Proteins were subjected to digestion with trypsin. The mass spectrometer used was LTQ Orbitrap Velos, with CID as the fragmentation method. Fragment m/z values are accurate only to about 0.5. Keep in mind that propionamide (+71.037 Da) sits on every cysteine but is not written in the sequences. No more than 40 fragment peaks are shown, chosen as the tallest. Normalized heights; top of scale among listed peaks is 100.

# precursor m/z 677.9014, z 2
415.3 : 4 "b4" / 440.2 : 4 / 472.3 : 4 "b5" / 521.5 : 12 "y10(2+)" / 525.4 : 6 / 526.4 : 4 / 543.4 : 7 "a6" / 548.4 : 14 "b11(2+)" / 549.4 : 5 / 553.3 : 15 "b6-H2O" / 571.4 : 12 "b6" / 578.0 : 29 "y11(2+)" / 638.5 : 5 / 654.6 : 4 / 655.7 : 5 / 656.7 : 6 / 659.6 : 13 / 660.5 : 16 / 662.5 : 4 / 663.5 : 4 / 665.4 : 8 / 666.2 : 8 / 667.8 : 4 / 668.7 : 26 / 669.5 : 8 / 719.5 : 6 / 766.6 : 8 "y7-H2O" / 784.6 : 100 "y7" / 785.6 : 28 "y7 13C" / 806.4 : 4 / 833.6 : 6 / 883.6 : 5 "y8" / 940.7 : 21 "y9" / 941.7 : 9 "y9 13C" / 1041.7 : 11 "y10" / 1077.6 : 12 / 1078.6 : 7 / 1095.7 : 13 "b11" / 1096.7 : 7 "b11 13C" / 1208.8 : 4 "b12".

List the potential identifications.
1) AELTGVPGKIELK, probability 99%